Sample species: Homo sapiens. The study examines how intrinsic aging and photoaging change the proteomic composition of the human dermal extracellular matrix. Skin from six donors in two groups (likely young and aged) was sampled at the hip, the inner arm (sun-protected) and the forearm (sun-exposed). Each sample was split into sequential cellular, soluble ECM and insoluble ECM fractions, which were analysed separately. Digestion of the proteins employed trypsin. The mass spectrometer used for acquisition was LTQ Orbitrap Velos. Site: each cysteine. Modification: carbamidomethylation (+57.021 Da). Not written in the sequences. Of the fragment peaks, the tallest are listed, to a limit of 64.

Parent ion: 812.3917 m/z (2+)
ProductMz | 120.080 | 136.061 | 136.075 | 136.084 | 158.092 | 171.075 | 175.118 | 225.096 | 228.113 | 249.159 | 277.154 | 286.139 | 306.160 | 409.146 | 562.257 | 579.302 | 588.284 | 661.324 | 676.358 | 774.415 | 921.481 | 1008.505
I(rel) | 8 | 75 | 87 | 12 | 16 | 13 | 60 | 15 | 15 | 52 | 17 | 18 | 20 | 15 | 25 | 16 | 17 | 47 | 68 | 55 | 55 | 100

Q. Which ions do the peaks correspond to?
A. 175.118 [y1], 562.257 [y5], 661.324 [y6], 774.415 [y7], 921.481 [y8], 1008.505 [y9], 277.154 [b2], 158.092 [y1-NH3], 249.159 [a2], 225.096 [int. HS], 120.080 [imm(F)], 136.075 [imm(Y)]

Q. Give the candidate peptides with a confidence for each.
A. YLSDHSFLVSQGDR
Confidence: 99%
Could also be: none found

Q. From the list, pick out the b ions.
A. b2.